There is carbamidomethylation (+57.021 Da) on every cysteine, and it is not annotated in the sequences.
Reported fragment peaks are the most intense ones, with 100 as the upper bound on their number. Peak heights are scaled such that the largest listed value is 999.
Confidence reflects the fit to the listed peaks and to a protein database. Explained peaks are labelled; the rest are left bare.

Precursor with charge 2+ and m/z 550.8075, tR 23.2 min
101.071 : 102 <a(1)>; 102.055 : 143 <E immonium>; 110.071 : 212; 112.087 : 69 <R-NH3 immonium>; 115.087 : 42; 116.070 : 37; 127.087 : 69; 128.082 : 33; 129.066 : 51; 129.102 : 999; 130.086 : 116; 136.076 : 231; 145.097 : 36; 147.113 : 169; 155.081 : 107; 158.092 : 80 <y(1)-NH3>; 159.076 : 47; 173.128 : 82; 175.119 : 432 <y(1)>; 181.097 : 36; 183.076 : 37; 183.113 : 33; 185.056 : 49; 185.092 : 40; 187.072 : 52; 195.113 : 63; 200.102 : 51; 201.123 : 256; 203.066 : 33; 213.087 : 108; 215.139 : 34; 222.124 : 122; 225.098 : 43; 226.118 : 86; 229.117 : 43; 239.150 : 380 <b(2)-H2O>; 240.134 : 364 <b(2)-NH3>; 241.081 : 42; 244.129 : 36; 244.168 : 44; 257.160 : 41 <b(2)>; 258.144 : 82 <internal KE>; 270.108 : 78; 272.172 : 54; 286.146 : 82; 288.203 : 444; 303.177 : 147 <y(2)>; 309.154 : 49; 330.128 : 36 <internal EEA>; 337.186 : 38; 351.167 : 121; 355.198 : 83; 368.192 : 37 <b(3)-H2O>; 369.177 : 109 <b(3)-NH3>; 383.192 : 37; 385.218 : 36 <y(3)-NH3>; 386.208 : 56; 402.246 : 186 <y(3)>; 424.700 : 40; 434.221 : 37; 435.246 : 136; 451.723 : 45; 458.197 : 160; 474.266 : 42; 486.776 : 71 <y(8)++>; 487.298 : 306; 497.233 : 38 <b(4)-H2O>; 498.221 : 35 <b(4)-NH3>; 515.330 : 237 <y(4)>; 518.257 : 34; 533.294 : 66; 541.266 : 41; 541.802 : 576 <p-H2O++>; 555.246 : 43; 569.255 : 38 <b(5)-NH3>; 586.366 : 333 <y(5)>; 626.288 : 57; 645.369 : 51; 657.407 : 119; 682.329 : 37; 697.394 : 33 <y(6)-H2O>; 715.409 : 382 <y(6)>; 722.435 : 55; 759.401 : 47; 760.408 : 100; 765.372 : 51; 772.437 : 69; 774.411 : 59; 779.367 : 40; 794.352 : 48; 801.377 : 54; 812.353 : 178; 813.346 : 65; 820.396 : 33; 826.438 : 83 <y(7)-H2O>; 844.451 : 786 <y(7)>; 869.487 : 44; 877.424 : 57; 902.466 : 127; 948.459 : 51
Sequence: QKEEALVQR
Probability correct: 0.99
Other possibilities: none close
Mods: none
Share of listed intensity explained: 42%
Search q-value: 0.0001
From protein: Hsp90 co-chaperone Cdc37-like 1 (CDC37L1, Q7L3B6)
Residues: 112-120
Species: Homo sapiens
Measured neutral mass: 1099.600 Da

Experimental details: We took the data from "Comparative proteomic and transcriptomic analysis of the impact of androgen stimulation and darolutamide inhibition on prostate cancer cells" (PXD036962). The analysed material came from Homo sapiens. Conditions of this sample: strain: VCaP; material: prostate cancer cell line. The peptides come from proteins digested with trypsin. Peptides were fragmented with HCD and the spectra were recorded on Q Exactive Plus.